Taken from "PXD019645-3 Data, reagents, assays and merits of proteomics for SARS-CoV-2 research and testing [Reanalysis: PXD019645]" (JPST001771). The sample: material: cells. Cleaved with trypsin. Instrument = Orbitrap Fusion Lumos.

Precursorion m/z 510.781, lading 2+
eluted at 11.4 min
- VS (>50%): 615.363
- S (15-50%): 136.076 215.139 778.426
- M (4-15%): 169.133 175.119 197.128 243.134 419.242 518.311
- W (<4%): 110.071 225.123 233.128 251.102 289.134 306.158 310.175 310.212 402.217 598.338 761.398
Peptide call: ELYPVLMR
Assignment confidence: secure, 99%
Elemental formula: C47H77N11O12S
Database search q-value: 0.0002
Observed mass: 1019.547 Da
Marked peaks: 136.08 is imm. Y; 169.13 is int. PV-CO; 175.12 is y1+; 197.13 is int. PV; 215.14 is a2+; 225.12 is b2-H2O+; 243.13 is b2+; 289.13 is y2-NH3+; 306.16 is y2+; 310.21 is int. PVL; 402.22 is y3-NH3+; 419.24 is y3+; 518.31 is y4+; 598.34 is y5-NH3+; 615.36 is y5+; 761.40 is y6-NH3+; 778.43 is y6+